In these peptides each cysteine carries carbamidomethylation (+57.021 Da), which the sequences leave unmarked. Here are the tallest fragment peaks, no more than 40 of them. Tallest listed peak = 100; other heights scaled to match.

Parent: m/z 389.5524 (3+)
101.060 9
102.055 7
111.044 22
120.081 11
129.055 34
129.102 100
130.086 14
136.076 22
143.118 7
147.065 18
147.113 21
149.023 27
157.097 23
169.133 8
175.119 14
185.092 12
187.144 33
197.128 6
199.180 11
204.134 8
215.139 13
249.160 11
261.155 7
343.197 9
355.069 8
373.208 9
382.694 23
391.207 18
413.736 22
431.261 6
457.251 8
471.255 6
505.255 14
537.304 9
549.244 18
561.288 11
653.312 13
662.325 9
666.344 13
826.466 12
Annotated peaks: imm E (102.055) | a2 (129.102) | y1-NH3 (130.086) | y1 (147.113) | b2 (157.097) | y3 (373.208) | y7^2 (413.736) | y8^2 (457.251) | b6 (537.304) | y7 (826.466)
Assignment: GVPSPVKEPEK (99%)
PTMs: none | Monoisotopic mass: 1165.6343 Da | Error: +0.9 ppm | Matched intensity: 35% | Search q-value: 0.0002

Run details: Protease used: trypsin. Precursors were fragmented using HCD; instrument: Q Exactive HF.